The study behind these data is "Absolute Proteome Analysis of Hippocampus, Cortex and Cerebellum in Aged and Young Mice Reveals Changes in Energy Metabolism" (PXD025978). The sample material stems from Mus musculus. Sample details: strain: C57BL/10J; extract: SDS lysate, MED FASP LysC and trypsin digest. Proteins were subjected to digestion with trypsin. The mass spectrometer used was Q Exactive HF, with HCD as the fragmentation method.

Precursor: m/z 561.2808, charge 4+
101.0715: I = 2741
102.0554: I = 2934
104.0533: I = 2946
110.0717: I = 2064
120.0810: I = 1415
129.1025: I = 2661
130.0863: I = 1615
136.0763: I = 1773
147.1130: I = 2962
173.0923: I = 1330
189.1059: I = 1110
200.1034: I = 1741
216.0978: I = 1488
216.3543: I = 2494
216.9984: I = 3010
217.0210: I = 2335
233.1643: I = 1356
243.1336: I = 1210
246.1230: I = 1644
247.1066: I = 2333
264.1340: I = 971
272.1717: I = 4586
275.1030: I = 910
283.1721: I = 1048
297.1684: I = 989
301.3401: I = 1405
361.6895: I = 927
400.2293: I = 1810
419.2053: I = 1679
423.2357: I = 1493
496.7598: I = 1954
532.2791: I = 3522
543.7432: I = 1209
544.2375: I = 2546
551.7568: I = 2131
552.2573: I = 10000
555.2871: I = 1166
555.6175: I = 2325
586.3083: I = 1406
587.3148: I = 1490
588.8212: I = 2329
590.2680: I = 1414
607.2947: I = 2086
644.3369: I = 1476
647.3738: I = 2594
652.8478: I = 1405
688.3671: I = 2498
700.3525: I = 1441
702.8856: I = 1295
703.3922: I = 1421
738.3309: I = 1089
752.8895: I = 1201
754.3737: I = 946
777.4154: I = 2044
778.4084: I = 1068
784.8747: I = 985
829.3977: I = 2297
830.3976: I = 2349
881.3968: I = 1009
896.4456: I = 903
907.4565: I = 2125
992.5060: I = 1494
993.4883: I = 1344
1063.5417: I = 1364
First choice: QHLNNMEAQLASQSTQRTGK [90%]
Backbone bonds with an ion: 9 of 19
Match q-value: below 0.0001
Precursor neutral mass: 2241.094 Da
Ion assignments:
m/z 532.2791: y10²⁺
m/z 147.1130: y1
m/z 104.0533: Imm-M
m/z 102.0554: Imm-E
m/z 101.0715: a1
m/z 129.1025: y1-H2O
m/z 688.3671: y13²⁺
m/z 588.8212: y11²⁺
m/z 607.2947: b5
m/z 110.0717: Imm-H
m/z 777.4154: y7
m/z 496.7598: y9²⁺
m/z 130.0863: y1-NH3
m/z 992.5060: y9
m/z 644.3369: y12-NH3²⁺
m/z 590.2680: b5-NH3
m/z 652.8478: y12²⁺
m/z 1063.5417: y10
m/z 752.8895: y14²⁺
m/z 738.3309: b6
Likely also present: QYENWQPR/2 at m/z 560.76, with y2 272.1717, y3 400.2293, y4 586.3083, y5 700.3525, y6 829.3977